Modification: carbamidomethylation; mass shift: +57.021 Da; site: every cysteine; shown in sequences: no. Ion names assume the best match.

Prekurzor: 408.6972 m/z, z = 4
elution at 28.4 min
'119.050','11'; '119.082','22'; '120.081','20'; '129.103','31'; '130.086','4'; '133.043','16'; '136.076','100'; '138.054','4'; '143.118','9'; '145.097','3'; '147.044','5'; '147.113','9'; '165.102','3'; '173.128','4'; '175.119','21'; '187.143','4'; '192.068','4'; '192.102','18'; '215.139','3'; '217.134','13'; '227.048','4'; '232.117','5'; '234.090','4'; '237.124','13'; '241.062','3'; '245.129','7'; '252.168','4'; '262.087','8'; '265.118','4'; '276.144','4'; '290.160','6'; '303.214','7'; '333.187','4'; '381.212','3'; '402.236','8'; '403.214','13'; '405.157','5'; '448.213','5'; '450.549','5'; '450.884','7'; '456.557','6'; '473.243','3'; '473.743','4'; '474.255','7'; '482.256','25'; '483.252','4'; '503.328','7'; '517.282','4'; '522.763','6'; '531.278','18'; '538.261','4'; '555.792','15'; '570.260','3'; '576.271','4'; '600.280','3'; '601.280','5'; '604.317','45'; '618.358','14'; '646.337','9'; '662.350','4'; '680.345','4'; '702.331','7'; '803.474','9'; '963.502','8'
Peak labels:
  175.119 y1
  303.214 y2
  503.328 y4
  252.168 y4++
  618.358 y5
  803.474 y7
  402.236 y7++
  963.502 y8
  482.256 y8++
  555.792 y9++
  604.317 y10++
  403.214 y10+++
  456.557 y11+++
  265.118 b2
  473.743 y8-NH3++
  237.124 a2
  217.134 int. PF-CO
  234.090 int. TC-CO
  245.129 int. PF
  262.087 int. TC
  405.157 int. CPF
  120.081 imm. F
  133.043 imm. C(cam)
  136.076 imm. Y
Ranked matches:
- YTCPFCGKDTVKR, probability 99%
Modifications: only the fixed ones | Formula: C70H110N20O21S2 | Theoretical neutral mass: 1630.7596 Da | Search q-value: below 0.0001 | Source protein: 60S ribosomal protein L37a (Esi_0185_0028, D7FP42) | Position in protein: 37-49

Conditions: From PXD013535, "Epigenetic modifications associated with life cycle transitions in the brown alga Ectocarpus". Source species: Ectocarpus siliculosus. Conditions of this sample: strain: Ec32; material: histones from isolated nuclei; extract: acid-extracted histones, SDS-PAGE gel band, protease digest. The peptides result from digestion with trypsin. The fragmentation method was HCD, and the measurements were made on Q Exactive HF-X.